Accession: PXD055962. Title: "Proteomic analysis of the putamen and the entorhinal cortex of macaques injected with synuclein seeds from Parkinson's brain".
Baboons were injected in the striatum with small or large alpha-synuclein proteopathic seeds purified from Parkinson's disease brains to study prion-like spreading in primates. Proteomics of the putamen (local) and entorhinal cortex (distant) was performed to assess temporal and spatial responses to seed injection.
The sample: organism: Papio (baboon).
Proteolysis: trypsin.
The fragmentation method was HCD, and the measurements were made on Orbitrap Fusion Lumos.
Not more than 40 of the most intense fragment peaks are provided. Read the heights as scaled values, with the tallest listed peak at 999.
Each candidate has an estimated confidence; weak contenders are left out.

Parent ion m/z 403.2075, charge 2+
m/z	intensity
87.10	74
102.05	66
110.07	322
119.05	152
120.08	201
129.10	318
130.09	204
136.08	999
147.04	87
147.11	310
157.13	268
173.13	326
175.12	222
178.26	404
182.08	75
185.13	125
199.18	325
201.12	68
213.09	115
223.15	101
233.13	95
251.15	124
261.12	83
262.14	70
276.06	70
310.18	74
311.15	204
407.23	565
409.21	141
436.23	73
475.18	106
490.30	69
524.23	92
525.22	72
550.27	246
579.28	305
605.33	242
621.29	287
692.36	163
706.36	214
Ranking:
1. LAPDFDK, probability 0.99
Formula: C37H56N8O12; Monoisotopic mass: 804.4018 Da; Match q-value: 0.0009; Neutral mass: 804.400 Da; Residues the ladder does not order: L1-A2
Identified fragments: imm(F) 120.08 | y1-H2O 129.10 | y1-NH3 130.09 | y1 147.11 | a2 157.13 | b2 185.13 | y2 262.14 | y5++ 311.15 | y3 409.21 | PDFD internal 475.18 | y4 524.23 | y5 621.29